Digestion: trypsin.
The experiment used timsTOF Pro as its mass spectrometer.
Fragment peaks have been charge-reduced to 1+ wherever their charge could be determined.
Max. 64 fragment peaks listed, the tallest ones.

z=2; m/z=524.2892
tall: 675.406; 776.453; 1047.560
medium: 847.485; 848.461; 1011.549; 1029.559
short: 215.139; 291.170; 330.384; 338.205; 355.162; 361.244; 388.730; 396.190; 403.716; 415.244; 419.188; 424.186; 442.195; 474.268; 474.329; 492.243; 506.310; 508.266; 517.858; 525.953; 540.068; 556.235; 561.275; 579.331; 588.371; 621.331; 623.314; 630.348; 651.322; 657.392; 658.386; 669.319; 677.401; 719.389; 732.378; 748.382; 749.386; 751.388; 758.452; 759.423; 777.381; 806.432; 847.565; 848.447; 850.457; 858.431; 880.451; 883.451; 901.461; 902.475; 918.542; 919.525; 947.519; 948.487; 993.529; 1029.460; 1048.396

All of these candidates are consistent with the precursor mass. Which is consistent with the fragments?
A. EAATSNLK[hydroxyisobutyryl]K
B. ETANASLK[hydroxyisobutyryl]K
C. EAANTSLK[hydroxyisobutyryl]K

Best fit: A
Looking at matched b and y ions, we get 9 for A, 4 for B and 7 for C.

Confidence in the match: fairly high
Ions assigned: y5^2 at 338.21; b4-H2O at 355.16; y2 at 361.24; y6^2 at 388.73; y7-H2O^2 at 415.24; b5-H2O at 442.20; y3 at 474.33; b6-H2O at 556.24; y4 at 588.37; y5-H2O at 657.39; y5-NH3 at 658.39; b7-H2O at 669.32; y5 at 675.41; y6-NH3 at 759.42; y6 at 776.45; y7 at 847.49; b8-H2O at 883.45; b8 at 901.46